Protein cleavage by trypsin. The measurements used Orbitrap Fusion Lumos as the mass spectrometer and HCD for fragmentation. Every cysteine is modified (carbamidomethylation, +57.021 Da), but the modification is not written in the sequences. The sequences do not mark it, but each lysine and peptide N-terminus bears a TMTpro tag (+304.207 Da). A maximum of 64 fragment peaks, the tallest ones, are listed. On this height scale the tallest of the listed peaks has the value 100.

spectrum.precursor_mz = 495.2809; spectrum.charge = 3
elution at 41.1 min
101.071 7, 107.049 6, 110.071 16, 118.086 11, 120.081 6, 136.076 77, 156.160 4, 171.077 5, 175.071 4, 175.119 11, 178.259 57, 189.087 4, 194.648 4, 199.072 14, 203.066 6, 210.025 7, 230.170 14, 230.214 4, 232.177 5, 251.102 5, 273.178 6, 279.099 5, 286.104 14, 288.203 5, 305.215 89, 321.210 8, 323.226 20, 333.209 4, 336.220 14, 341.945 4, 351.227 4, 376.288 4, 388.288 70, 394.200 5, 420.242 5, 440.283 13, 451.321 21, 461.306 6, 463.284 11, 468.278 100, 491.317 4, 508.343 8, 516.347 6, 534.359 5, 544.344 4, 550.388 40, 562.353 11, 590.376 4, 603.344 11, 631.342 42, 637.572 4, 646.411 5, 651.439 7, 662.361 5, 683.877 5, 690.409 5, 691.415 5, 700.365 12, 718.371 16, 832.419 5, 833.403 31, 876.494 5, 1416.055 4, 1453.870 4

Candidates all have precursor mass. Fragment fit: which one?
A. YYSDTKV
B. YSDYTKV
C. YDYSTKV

Candidate A.

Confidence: very strong
Annotated peaks: y1 (118.086), imm Y (136.076), cleaved tag (305.215), a1 (440.283), b1 (468.278), y2 (550.388), a2 (603.344), b2 (631.342), y3 (651.439), b6++ (683.877), b3-H2O (700.365), b3 (718.371), b4 (833.403)